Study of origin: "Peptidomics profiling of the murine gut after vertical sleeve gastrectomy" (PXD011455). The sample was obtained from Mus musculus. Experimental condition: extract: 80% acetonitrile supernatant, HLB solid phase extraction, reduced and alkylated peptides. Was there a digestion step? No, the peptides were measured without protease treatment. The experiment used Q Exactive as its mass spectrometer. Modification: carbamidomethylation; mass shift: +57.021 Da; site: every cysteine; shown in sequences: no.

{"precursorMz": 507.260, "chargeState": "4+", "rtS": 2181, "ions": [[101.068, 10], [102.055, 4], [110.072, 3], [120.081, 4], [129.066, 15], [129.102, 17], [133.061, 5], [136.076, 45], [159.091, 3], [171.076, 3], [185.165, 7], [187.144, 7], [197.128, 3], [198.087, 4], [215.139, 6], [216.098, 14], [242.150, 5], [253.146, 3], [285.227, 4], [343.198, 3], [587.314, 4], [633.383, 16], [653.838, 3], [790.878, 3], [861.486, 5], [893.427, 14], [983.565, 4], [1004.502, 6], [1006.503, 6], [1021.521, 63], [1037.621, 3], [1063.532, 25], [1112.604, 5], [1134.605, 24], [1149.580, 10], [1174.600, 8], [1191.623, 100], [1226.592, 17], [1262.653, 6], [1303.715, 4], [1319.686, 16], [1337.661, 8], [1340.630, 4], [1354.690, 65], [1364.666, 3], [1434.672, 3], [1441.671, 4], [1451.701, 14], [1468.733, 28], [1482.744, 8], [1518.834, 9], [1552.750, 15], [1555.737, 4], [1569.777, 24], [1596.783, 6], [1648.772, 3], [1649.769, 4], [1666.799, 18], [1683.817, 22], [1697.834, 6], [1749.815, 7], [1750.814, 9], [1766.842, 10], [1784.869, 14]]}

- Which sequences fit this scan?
  GAITNTNYGICLDSRRSK, very strong

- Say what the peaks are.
  633.383 [y5], 861.486 [y7], 1021.521 [y8], 1134.605 [y9], 1191.623 [y10], 1354.690 [y11], 1468.733 [y12], 1569.777 [y13], 1683.817 [y14], 1784.869 [y15], 129.066 [b2], 242.150 [b3], 343.198 [b4], 129.102 [y1-H2O], 1004.502 [y8-NH3], 1174.600 [y10-NH3], 587.314 [y10-H2O++], 1337.661 [y11-NH3], 1451.701 [y12-NH3], 1552.750 [y13-NH3], 1666.799 [y14-NH3], 187.144 [internal-IT-CO], 197.128 [internal-IT-H2O], 198.087 [internal-TN-H2O], 215.139 [internal-IT], 216.098 [internal-TN], 136.076 [imm Y]

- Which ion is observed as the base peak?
  m/z 1191.623 is assigned as y10, that is, the last 10 residues (GICLDSRRSK), charge 1+.

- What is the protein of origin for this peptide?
  Colipase (Clps, Q9CQC2), residues 95 to 112.

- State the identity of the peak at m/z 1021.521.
  Peak at m/z 1021.521, assigned y8: the last 8 residues (CLDSRRSK), charge 1+.